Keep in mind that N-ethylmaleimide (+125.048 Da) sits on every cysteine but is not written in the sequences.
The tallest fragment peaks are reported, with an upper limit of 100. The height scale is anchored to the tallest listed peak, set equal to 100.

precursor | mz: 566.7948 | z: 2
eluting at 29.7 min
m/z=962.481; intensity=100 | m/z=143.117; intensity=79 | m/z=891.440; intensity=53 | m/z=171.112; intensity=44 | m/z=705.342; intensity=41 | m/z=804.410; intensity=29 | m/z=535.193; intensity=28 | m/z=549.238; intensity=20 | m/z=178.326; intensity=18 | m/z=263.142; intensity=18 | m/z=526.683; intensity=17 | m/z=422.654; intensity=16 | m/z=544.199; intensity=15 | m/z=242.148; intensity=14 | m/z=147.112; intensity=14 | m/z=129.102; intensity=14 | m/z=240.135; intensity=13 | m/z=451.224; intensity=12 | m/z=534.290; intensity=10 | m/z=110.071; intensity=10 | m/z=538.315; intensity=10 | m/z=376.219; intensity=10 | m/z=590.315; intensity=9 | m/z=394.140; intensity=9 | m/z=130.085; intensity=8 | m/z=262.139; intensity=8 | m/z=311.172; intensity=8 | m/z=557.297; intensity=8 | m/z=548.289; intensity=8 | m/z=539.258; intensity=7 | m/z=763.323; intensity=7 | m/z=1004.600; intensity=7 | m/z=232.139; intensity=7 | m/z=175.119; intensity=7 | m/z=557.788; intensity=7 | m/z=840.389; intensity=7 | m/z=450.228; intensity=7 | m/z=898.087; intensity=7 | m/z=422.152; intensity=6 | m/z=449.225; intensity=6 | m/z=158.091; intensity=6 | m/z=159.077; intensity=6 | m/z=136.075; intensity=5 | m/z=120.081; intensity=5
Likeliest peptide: AVASVDDVTQK (confidence 0.99)
PTMs: none; Specificity: one end was not made by the enzyme
Labelled peaks:
147.112: y1 +K
376.219: y3 +TQ
590.315: y5 +DV
705.342: y6 +D
804.410: y7 +V
891.440: y8 +S
962.481: y9 +A
171.112: b2 +AV
242.148: b3 +A
129.102: y1-H2O
130.085: y1-NH3
311.172: b4-H2O
143.117: a2
557.788: prec-H2O++
159.077: int. AS

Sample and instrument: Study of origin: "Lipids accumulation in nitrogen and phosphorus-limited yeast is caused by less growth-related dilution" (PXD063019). Organisms in this study: Yarrowia lipolytica and Rhodotorula toruloides. Sample details: strain: IFO0880; material: cells; method: label-free data-dependent acquisition, Orbitrap Fusion Lumos. Peptides were generated by digestion with trypsin. Fragmented using HCD.